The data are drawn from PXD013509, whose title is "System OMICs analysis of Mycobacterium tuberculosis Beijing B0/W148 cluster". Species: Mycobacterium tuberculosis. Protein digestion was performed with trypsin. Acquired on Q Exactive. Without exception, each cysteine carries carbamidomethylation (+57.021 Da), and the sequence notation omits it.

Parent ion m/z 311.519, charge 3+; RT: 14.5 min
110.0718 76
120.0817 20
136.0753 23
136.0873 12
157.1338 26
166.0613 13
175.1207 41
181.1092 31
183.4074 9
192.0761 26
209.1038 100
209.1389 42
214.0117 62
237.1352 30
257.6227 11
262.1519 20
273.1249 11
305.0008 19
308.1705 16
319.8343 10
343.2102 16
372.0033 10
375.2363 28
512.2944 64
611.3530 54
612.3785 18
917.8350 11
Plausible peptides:
* LAHVHLSR (0.99)
Modifications: none
Formula: C41H69N15O10
Matched intensity: 34%
Cleavages seen: 4 of 7
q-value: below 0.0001
Measured neutral mass: 931.535 Da
Order taken from the database: L1-V4
Labelled peaks:
175.1207 y1+
262.1519 y2+
375.2363 y3+
512.2944 y4+
157.1338 a2+
308.1705 int AHV
110.0718 imm H